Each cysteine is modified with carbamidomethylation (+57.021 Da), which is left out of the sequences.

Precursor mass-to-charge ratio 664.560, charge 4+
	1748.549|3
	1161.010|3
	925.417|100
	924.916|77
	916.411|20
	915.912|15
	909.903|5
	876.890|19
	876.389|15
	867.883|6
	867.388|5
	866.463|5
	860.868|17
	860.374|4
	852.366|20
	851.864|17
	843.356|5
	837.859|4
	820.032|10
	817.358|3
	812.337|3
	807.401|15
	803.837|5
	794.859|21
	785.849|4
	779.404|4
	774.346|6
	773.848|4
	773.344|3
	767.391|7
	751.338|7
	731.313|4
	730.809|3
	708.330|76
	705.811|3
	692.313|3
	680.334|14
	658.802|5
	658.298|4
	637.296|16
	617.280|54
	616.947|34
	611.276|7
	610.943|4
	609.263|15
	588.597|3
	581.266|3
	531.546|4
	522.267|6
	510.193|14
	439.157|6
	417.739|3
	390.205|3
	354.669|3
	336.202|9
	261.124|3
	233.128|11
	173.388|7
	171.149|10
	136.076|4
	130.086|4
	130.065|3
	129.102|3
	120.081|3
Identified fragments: nothing assigned
Top candidate: no confident match

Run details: Experimental condition: organism: human gut microbiota; material: fecal microbes (stool). The protein sample was treated with trypsin for digestion. Setup: Orbitrap Fusion, HCD.